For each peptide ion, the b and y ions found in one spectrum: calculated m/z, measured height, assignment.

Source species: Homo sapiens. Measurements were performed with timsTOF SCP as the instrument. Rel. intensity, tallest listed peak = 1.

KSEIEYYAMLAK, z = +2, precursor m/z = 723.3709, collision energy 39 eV
331.234|0.51 y3, 345.177|0.68 b3, 458.261|0.98 b4, 462.274|0.82 y4, 533.312|0.62 y5
587.304|1.00 b5, 696.375|0.79 y6, 750.367|0.84 b6, 859.438|0.10 y7, 913.430|0.56 b7
984.467|0.44 b8, 988.481|0.63 y8, 1101.565|0.40 y9, 1115.508|0.67 b9, 1230.608|0.26 y10

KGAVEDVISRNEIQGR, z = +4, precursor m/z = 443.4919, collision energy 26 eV
356.229|0.48 b4, 360.199|0.15 y3, 473.283|0.39 y4, 480.254|0.72 y8²⁺, 485.272|0.35 b5
528.296|0.54 b10²⁺, 536.797|1.00 y9²⁺, 586.331|0.48 y10²⁺, 600.299|0.42 b6, 602.326|0.38 y5
643.844|0.50 y11²⁺, 649.839|0.30 b12²⁺, 699.367|0.34 b7, 716.369|0.39 y6

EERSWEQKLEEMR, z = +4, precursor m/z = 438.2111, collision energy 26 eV
259.092|0.66 b2, 306.159|0.51 y2, 403.215|0.84 y6²⁺, 409.177|0.46 b6²⁺, 435.202|0.48 y3
467.245|0.93 y7²⁺, 502.226|0.38 b4, 531.766|0.74 y8²⁺, 564.245|0.88 y4, 593.796|0.71 b9²⁺
658.318|0.86 b10²⁺, 677.329|1.00 y5, 688.305|0.67 b5, 788.359|0.66 b12²⁺, 805.424|0.95 y6
817.348|0.34 b6, 1062.525|0.43 y8

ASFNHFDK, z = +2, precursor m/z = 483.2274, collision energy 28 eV
262.140|0.54 y2, 409.208|0.29 y3, 546.267|1.00 y4, 557.247|0.46 b5, 660.310|0.47 y5
704.315|0.35 b6, 807.378|0.45 y6, 819.342|0.28 b7, 894.410|0.46 y7

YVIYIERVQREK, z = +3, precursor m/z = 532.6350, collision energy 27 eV
263.139|0.20 b2, 376.223|0.19 b3, 472.767|0.13 y7²⁺, 529.309|0.46 y8²⁺, 539.286|0.18 b4
560.315|0.13 y4, 610.841|0.16 y9²⁺, 652.370|0.14 b5, 667.383|1.00 y10²⁺, 716.917|0.27 y11²⁺
1432.827|0.02 y11

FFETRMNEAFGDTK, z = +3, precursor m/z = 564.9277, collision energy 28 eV
567.277|0.76 y5, 584.774|1.00 y10²⁺, 638.314|0.22 y6, 681.336|0.55 b5, 699.820|0.77 y12²⁺
773.354|0.86 y13²⁺, 773.835|0.64 b13²⁺

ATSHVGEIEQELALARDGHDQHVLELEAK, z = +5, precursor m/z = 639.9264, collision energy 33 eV
218.150|0.40 y2, 347.193|0.26 y3, 397.183|0.41 b4, 460.277|0.20 y4, 533.798|1.00 y9²⁺
589.319|0.09 y5, 682.315|0.39 b7, 688.352|0.54 y12²⁺, 795.400|0.36 b8, 801.472|0.24 y7
924.442|0.39 b9, 1129.543|0.20 b21²⁺

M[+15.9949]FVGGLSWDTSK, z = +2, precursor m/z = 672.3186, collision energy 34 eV
295.111|0.50 b2, 335.193|0.41 y3, 394.180|0.86 b3, 450.219|0.39 y4, 451.201|0.38 b4
508.222|0.83 b5, 621.307|0.65 b6, 636.299|0.38 y5, 708.339|0.34 b7, 723.331|0.50 y6
836.415|0.21 y7, 893.436|0.46 y8, 894.418|0.93 b8, 950.458|1.00 y9, 1049.526|0.35 y10
1196.595|0.23 y11

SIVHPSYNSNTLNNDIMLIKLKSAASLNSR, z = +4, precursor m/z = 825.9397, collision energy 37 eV
437.251|0.72 b4, 467.259|0.15 y9²⁺, 621.336|0.51 b6, 657.328|0.07 b12²⁺, 771.371|0.76 b14²⁺
805.416|0.87 y8, 822.995|0.72 y15²⁺, 898.442|0.40 b8, 933.511|0.42 y9, 994.552|1.00 y18²⁺
1046.595|0.20 y10, 1051.094|0.45 y19²⁺

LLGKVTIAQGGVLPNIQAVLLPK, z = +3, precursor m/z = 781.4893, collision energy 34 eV
357.250|0.53 y3, 412.292|0.47 b4, 462.797|0.81 b9²⁺, 470.334|0.43 y4, 491.308|0.72 b10²⁺
511.360|0.71 b5, 519.819|0.81 b11²⁺, 546.842|0.91 y10²⁺, 569.353|0.65 b12²⁺, 569.402|0.26 y5
603.384|0.47 y11²⁺, 612.408|0.46 b6, 625.895|0.83 b13²⁺, 640.439|0.47 y6, 674.422|0.80 b14²⁺
725.492|0.68 b7, 731.443|1.00 b15²⁺, 768.498|0.46 y7, 787.985|0.71 b16²⁺, 796.529|0.40 b8
809.488|0.40 y16²⁺, 852.014|0.42 b17²⁺, 881.582|0.38 y8, 924.588|0.46 b9, 981.609|0.29 b10
993.609|0.59 b20²⁺, 995.625|0.54 y9, 1038.631|0.45 b11, 1092.678|0.13 y10, 1137.699|0.33 b12
1250.783|0.29 b13

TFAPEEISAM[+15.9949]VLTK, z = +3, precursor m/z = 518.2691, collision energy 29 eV
248.160|0.33 y2, 320.160|1.00 b3, 417.213|0.44 b4, 460.313|0.59 y4, 546.256|0.33 b5
607.348|0.43 y5, 675.298|0.28 b6, 678.385|0.61 y6, 765.417|0.23 y7, 878.502|0.27 y8

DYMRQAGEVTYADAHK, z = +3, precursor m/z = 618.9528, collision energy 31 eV
452.730|0.60 y8²⁺, 470.236|0.54 y4, 476.203|0.76 b8²⁺, 517.251|0.55 y9²⁺, 541.273|0.52 y5
576.261|0.18 b10²⁺, 704.336|0.77 y6, 750.825|1.00 b13²⁺, 805.384|0.18 y7, 904.452|0.41 y8
951.399|0.66 b8

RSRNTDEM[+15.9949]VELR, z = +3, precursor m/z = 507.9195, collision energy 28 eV
288.203|0.43 y2, 365.683|1.00 b6²⁺, 400.242|0.57 b3, 417.246|0.73 y3, 430.204|0.64 b7²⁺
503.722|0.82 b8²⁺, 516.314|0.41 y4, 553.256|0.99 b9²⁺, 615.332|0.30 b5, 617.778|0.57 b10²⁺
663.349|0.38 y5, 674.320|0.50 b11²⁺, 730.359|0.64 b6, 792.392|0.39 y6